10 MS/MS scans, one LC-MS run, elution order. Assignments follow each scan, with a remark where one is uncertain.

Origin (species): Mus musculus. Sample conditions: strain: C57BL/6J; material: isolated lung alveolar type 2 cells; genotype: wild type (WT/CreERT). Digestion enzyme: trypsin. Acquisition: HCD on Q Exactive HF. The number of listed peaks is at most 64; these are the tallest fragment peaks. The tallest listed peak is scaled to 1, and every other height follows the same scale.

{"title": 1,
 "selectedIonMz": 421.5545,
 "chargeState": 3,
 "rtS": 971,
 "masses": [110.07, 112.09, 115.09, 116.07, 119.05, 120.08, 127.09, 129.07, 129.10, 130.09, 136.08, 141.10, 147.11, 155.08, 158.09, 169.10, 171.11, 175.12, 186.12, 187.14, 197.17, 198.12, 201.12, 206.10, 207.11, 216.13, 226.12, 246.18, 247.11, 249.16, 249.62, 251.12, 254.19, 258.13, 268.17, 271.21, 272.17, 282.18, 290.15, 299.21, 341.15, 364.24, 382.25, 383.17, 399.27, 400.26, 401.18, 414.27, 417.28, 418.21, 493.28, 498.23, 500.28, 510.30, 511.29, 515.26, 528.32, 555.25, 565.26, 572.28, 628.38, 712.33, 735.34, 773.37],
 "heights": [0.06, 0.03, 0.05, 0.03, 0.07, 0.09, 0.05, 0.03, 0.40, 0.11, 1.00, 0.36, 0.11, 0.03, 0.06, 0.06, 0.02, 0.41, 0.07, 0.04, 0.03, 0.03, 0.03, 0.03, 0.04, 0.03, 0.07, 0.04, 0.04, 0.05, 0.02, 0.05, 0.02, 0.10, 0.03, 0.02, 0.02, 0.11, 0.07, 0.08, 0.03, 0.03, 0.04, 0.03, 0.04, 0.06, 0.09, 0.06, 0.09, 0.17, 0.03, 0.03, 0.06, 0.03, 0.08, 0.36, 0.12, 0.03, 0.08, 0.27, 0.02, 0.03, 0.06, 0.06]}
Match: (cam)-KLTQYGPQDR - 70% / K(cam)LTQYGPQDR - 20%
Too few site-determining ions to place the modification firmly.
Protein match: Calcium-activated chloride channel regulator 1 (Clca1, Q9D7Z6)
Neutral mass: 1261.642 Da
Explained peaks under the best match: 112.09 -> immonium R-NH3 | 127.09 -> GP-CO internal | 136.08 -> immonium Y | 141.10 -> b2-H2O++ | 155.08 -> GP internal | 158.09 -> y1-NH3 | 175.12 -> y1 | 186.12 -> b1 | 198.12 -> PQ-CO internal | 226.12 -> PQ internal | 249.62 -> y4-NH3++ | 258.13 -> y4++ | 271.21 -> a2 | 282.18 -> b2-NH3 | 290.15 -> y2 | 299.21 -> b2 | 341.15 -> PQD internal | 382.25 -> b3-H2O | 400.26 -> b3 | 401.18 -> y3-NH3 | 418.21 -> y3 | 498.23 -> y4-NH3 | 510.30 -> b4-H2O | 511.29 -> b4-NH3 | 515.26 -> y4 | 528.32 -> b4 | 555.25 -> y5-NH3 | 572.28 -> y5 | 735.34 -> y6

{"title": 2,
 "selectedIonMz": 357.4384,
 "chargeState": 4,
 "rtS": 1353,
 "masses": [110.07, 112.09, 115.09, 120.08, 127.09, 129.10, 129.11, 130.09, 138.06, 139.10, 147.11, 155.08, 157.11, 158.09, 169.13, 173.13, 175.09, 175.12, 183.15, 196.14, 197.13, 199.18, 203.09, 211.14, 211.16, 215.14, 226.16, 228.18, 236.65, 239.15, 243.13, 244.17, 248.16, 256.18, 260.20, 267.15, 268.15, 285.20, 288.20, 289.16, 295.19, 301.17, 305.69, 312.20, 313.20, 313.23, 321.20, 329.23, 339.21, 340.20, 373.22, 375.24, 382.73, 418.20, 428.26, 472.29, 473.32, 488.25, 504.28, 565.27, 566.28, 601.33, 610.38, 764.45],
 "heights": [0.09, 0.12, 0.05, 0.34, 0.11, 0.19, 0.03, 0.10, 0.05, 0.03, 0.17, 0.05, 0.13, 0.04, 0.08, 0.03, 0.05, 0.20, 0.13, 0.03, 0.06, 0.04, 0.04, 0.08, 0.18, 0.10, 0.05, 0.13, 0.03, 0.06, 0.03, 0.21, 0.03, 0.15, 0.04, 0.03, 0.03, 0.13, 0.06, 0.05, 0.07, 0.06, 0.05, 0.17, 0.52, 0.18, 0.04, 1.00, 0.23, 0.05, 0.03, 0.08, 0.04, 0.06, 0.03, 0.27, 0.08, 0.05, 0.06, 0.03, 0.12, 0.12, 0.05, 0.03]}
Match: AMAM(ox)ELGPHK(cam)IR - 35%
Neutral mass: 1425.724 Da
Explained peaks: 110.07 -> immonium H | 112.09 -> immonium R-NH3 | 129.11 -> immonium R | 157.11 -> y1-H2O | 158.09 -> y1-NH3 | 175.09 -> a2 | 175.12 -> y1 | 203.09 -> b2 | 288.20 -> y2 | 305.69 -> y4++ | 382.73 -> y6++ | 473.32 -> y3 | 610.38 -> y4 | 764.45 -> y6

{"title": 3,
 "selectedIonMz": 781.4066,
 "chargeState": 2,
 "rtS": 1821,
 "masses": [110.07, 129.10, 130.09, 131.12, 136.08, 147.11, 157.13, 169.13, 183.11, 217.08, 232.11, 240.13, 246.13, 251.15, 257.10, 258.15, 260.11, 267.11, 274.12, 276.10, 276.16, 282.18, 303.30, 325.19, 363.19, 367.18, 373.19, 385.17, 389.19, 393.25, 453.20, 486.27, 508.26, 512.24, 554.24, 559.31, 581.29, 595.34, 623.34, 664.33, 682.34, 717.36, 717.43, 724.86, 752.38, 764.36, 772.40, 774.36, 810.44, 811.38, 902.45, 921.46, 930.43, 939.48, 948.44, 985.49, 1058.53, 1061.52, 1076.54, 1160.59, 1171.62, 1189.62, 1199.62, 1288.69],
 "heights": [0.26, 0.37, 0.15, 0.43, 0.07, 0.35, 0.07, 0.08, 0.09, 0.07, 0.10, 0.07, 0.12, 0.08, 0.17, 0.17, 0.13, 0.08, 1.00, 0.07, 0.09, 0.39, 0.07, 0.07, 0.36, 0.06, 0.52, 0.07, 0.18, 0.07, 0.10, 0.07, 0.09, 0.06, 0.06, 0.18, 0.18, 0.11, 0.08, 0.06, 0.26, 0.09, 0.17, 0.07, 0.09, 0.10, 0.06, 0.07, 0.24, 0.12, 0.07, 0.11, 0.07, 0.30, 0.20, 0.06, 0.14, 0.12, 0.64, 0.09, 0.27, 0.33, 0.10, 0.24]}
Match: LC(cam)VLHEKTPVSEK + a sodium ion in place of a proton (+21.982 Da) (site open) - 90%
Protein match: Albumin (ALB, P02769)
Neutral mass: 1560.799 Da
Explained peaks: 110.07 -> immonium H | 129.10 -> y1-H2O | 130.09 -> y1-NH3 | 147.11 -> y1 | 217.08 -> SE internal | 232.11 -> C(cam)V-CO internal | 246.13 -> a2 | 251.15 -> LH internal | 258.15 -> y2-H2O | 260.11 -> C(cam)V internal | 274.12 -> b2 | 276.16 -> y2 | 363.19 -> y3 | 373.19 -> b3 | 486.27 -> b4 | 559.31 -> y5 | 595.34 -> a5 | 623.34 -> b5 | 724.86 -> y12++ | 772.40 -> parent-H2O++ | 774.36 -> b6 | 902.45 -> b7 | 921.46 -> y8-H2O | 939.48 -> y8 | 985.49 -> b8-H2O | 1058.53 -> y9-H2O | 1076.54 -> y9 | 1171.62 -> a10 | 1189.62 -> y10 | 1199.62 -> b10 | 1288.69 -> y11

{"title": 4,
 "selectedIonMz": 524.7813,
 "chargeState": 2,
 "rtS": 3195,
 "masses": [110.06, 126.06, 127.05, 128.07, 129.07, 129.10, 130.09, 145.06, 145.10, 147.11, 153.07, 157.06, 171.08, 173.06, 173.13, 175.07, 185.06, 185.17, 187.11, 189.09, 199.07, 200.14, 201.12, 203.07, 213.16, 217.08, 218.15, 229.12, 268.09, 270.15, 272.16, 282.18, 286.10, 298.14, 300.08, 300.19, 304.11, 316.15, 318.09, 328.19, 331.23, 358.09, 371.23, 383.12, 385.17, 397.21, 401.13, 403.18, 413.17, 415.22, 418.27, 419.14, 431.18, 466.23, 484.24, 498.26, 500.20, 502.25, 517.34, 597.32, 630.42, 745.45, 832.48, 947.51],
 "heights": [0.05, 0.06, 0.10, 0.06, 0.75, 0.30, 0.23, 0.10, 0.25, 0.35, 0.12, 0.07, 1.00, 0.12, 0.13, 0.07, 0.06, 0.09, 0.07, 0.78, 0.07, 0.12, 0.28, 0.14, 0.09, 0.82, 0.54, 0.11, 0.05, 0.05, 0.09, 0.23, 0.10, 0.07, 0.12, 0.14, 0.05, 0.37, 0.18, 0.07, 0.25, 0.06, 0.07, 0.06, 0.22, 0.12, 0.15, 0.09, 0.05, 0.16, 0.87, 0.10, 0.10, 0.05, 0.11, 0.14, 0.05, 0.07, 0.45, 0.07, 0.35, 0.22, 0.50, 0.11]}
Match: TN(deam)SDLVSLAK - 99%
Molecular formula: C44H77N11O18
Calculated monoisotopic mass: 1047.5448 Da
Error: +3.1 ppm
Intensity explained: 69%
Cleavages seen: 9 of 9
Protein match: Carbonyl reductase [NADPH] 2 (Cbr2, P08074)
Neutral mass: 1047.548 Da
Explained peaks: 129.10 -> y1-H2O | 130.09 -> y1-NH3 | 147.11 -> y1 | 175.07 -> N(deam)S-CO internal | 185.06 -> N(deam)S-H2O internal | 185.17 -> LV-CO internal | 187.11 -> VS internal | 189.09 -> a2 | 199.07 -> b2-H2O | 200.14 -> y2-H2O | 201.12 -> y2-NH3 | 203.07 -> N(deam)S internal | 213.16 -> LV internal | 217.08 -> b2 | 218.15 -> y2 | 229.12 -> DL internal | 272.16 -> SLA internal | 282.18 -> LVS-H2O internal | 286.10 -> b3-H2O | 298.14 -> SDL-H2O internal | 300.08 -> N(deam)SD-H2O internal | 300.19 -> LVS internal | 304.11 -> b3 | 316.15 -> SDL internal | 318.09 -> N(deam)SD internal | 328.19 -> DLV internal | 331.23 -> y3 | 371.23 -> VSLA internal | 401.13 -> b4-H2O | 415.22 -> SDLV internal | 418.27 -> y4 | 419.14 -> b4 | 431.18 -> N(deam)SDL internal | 517.34 -> y5 | 630.42 -> y6 | 745.45 -> y7 | 832.48 -> y8 | 947.51 -> y9

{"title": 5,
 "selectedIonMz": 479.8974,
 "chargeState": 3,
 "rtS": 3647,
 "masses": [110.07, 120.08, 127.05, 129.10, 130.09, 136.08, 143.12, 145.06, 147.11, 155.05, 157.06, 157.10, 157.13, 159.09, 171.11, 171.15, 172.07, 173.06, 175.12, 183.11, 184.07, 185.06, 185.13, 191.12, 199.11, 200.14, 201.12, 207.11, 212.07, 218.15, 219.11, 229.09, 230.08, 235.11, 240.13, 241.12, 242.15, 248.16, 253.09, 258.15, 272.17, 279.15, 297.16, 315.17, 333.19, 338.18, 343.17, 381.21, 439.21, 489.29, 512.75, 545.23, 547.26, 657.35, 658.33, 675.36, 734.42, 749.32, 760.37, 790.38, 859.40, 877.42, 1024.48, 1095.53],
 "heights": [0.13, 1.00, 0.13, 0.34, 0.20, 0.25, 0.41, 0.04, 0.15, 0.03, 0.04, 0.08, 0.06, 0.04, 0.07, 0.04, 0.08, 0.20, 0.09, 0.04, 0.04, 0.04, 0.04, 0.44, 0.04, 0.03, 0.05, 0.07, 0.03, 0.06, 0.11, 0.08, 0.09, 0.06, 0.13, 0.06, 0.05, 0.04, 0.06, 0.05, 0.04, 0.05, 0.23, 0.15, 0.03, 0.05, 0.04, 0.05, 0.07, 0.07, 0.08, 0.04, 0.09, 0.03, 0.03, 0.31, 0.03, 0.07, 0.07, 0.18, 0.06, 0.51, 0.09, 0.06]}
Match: GN(deam)GIAFSDGERWK - 95%
Molecular formula: C63H92N18O21
Calculated monoisotopic mass: 1436.6684 Da
Error: +1.3 ppm
Intensity explained: 68%
Cleavages seen: 10 of 12
Protein match: Cytochrome P450 2F2 (Cyp2f2, P33267)
Neutral mass: 1436.670 Da
Explained peaks: 120.08 -> immonium F | 129.10 -> y1-H2O | 130.09 -> y1-NH3 | 143.12 -> GI-CO internal | 145.06 -> a2 | 147.11 -> y1 | 155.05 -> b2-H2O | 157.13 -> IA-CO internal | 159.09 -> immonium W | 171.11 -> GI internal | 173.06 -> b2 | 185.13 -> IA internal | 191.12 -> AF-CO internal | 207.11 -> FS-CO internal | 212.07 -> b3-H2O | 219.11 -> AF internal | 230.08 -> b3 | 235.11 -> FS internal | 242.15 -> GIA internal | 333.19 -> y2 | 338.18 -> y5++ | 343.17 -> GER internal | 439.21 -> y7++ | 489.29 -> y3 | 512.75 -> y8++ | 657.35 -> y5-H2O | 658.33 -> y5-NH3 | 675.36 -> y5 | 790.38 -> y6 | 859.40 -> y7-H2O | 877.42 -> y7 | 1024.48 -> y8 | 1095.53 -> y9

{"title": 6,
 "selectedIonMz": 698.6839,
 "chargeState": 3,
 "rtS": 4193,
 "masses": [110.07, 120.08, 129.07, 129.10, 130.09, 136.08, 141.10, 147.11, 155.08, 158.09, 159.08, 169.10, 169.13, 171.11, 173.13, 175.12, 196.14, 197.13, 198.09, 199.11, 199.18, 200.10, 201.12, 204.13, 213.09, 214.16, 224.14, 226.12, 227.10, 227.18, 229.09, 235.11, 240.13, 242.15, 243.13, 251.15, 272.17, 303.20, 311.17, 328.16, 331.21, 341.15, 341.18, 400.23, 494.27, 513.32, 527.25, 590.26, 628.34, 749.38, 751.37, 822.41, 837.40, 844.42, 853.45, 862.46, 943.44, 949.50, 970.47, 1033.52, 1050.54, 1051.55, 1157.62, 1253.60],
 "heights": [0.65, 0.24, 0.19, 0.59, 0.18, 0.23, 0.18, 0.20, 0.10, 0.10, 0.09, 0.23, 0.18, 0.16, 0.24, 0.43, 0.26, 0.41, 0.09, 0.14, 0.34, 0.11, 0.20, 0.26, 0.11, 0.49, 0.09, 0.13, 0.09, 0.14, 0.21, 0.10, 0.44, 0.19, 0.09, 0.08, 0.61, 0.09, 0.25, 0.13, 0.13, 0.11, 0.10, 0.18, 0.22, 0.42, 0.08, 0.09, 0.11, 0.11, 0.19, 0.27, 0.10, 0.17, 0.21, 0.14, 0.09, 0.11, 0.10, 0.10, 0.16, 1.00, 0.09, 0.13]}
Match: LAKVDATEESDLAQQ(deam)YGVR - 40% / LAKVDATEESDLAQ(deam)QYGVR - 40%
Too few site-determining ions to place the modification firmly.
Protein match: Protein disulfide-isomerase (P4hb, P09103)
Neutral mass: 2093.030 Da
Explained peaks under the best match: 136.08 -> immonium Y | 158.09 -> y1-NH3 | 175.12 -> y1 | 331.21 -> y3 | 494.27 -> y4 | 751.37 -> y6 | 822.41 -> y7

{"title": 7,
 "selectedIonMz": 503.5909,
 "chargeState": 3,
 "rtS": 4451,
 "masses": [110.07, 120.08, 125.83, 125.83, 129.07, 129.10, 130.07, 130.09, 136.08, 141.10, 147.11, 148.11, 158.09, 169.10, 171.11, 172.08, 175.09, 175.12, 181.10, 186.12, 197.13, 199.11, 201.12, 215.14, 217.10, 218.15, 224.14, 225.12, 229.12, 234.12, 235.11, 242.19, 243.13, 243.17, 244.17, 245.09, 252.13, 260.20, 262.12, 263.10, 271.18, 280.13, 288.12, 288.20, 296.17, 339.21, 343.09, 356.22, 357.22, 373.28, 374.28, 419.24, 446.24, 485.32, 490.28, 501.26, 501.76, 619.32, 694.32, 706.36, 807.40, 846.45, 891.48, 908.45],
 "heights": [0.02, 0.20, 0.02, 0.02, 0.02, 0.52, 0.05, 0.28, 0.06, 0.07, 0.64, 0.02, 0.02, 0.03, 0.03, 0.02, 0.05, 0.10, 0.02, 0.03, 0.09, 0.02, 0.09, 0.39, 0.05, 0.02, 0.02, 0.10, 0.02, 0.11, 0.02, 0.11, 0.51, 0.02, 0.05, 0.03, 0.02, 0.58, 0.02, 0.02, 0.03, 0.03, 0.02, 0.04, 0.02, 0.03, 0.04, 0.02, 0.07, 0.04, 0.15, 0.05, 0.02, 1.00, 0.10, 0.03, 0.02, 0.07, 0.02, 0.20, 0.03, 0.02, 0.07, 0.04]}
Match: NFDLQK(cam)SEAMLR - 75%
Neutral mass: 1507.751 Da
Explained peaks: 120.08 -> immonium F | 158.09 -> y1-NH3 | 175.12 -> y1 | 234.12 -> a2 | 245.09 -> b2-NH3 | 262.12 -> b2 | 271.18 -> y2-NH3 | 288.20 -> y2 | 419.24 -> y3 | 446.24 -> y7++ | 490.28 -> y4 | 501.26 -> y8-H2O++ | 501.76 -> y8-NH3++ | 619.32 -> y5 | 706.36 -> y6 | 891.48 -> y7

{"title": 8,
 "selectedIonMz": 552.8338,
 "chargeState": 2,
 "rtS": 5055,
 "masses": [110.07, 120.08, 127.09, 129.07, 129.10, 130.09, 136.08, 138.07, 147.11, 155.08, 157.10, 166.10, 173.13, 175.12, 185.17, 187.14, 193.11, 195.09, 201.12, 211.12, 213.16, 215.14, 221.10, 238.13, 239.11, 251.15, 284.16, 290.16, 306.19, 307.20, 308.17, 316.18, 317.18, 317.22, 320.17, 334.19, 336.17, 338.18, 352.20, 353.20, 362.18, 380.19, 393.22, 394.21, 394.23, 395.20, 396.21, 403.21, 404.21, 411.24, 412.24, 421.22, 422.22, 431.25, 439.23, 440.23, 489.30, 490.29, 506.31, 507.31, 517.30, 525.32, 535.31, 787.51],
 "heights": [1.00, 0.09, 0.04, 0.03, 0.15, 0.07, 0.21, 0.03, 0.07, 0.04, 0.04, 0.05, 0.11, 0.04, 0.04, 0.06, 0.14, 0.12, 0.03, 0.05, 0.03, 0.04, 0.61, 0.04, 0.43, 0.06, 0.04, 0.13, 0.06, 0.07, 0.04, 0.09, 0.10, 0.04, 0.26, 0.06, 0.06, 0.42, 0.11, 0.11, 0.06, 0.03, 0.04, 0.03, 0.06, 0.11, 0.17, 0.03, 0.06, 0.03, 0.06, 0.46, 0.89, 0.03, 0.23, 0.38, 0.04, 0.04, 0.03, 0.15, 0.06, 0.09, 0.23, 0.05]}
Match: none found
Neutral mass: 1103.653 Da

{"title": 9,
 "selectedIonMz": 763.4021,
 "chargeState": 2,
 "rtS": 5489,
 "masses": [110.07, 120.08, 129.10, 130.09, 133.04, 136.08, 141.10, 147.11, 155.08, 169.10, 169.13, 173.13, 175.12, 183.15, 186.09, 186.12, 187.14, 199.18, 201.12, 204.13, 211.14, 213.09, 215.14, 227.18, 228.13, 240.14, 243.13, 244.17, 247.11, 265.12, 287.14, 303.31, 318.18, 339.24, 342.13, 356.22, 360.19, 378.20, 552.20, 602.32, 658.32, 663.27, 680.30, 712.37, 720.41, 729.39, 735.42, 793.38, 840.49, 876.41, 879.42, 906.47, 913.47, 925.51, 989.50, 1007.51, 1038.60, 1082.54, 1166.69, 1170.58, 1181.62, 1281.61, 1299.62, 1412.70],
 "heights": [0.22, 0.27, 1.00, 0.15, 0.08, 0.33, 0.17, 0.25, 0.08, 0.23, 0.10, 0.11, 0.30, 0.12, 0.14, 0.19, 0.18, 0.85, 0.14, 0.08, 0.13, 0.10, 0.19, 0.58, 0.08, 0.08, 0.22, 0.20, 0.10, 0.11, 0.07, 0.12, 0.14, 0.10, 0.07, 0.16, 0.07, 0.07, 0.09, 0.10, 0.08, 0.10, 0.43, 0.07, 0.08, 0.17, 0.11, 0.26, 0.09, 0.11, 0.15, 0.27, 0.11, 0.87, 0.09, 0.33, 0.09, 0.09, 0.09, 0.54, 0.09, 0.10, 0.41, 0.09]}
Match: ILEYTLLPNENGK with a sodium ion in place of a proton (+21.982 Da) (unlocalised) - 90%
Protein match: BPI fold-containing family B member 1 (Bpifb1, Q61114)
Neutral mass: 1524.790 Da
Explained peaks: 129.10 -> y1-H2O | 130.09 -> y1-NH3 | 136.08 -> immonium Y | 147.11 -> y1 | 183.15 -> LP-CO internal | 186.12 -> y2-H2O | 187.14 -> TL-CO internal | 199.18 -> a2 | 204.13 -> y2 | 211.14 -> LP internal | 215.14 -> TL internal | 227.18 -> b2 | 243.13 -> LE internal | 247.11 -> YT-H2O internal | 265.12 -> YT internal | 318.18 -> y3 | 356.22 -> b3 | 360.19 -> YTL-H2O internal | 378.20 -> YTL internal | 602.32 -> b5-H2O | 663.27 -> y6-NH3 | 680.30 -> y6 | 793.38 -> y7 | 906.47 -> y8 | 989.50 -> y9-H2O | 1007.51 -> y9 | 1170.58 -> y10 | 1281.61 -> y11-H2O | 1299.62 -> y11 | 1412.70 -> y12

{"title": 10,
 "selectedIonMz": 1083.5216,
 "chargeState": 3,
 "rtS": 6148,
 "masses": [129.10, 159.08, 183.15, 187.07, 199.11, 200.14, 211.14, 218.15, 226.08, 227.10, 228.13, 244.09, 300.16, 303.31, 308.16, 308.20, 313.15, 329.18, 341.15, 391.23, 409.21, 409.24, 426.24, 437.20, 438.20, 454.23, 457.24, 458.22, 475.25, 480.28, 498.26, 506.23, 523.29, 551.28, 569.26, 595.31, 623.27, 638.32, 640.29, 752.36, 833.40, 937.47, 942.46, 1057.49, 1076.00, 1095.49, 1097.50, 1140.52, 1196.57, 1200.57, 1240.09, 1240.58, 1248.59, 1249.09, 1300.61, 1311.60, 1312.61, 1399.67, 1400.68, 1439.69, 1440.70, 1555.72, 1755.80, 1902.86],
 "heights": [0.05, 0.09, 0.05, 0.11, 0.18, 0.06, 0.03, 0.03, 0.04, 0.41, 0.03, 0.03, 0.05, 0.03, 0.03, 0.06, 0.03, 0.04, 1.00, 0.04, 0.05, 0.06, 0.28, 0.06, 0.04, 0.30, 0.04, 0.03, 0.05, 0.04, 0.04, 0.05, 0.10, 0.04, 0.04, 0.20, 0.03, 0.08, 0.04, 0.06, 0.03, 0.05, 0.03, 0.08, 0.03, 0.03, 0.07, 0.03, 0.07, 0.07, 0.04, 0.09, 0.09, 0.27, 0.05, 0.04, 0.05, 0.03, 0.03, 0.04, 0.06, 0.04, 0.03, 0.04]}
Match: DAIPENLPPLTADFAEDKDVC(cam)K(cam)NYQEAK - 40%
Neutral mass: 3247.543 Da
Explained peaks: 129.10 -> y1-H2O | 159.08 -> a2 | 187.07 -> b2 | 200.14 -> y2-H2O | 218.15 -> y2 | 300.16 -> b3 | 308.20 -> LPP internal | 329.18 -> y3-H2O | 341.15 -> PEN internal | 409.24 -> PPLT internal | 454.23 -> IPEN internal | 457.24 -> y4-H2O | 458.22 -> y4-NH3 | 475.25 -> y4 | 480.28 -> PPLTA internal | 498.26 -> PLTAD internal | 551.28 -> PENLP internal | 595.31 -> PPLTAD internal | 623.27 -> b6-NH3 | 638.32 -> y5 | 640.29 -> b6 | 752.36 -> y6 | 833.40 -> b8-NH3 | 937.47 -> y7 | 1097.50 -> y8 | 1196.57 -> y9 | 1240.09 -> b22-H2O++ | 1240.58 -> b22-NH3++ | 1248.59 -> y21++ | 1249.09 -> b22++ | 1311.60 -> y10 | 1312.61 -> y10 isotope | 1439.69 -> y11 | 1440.70 -> y11 isotope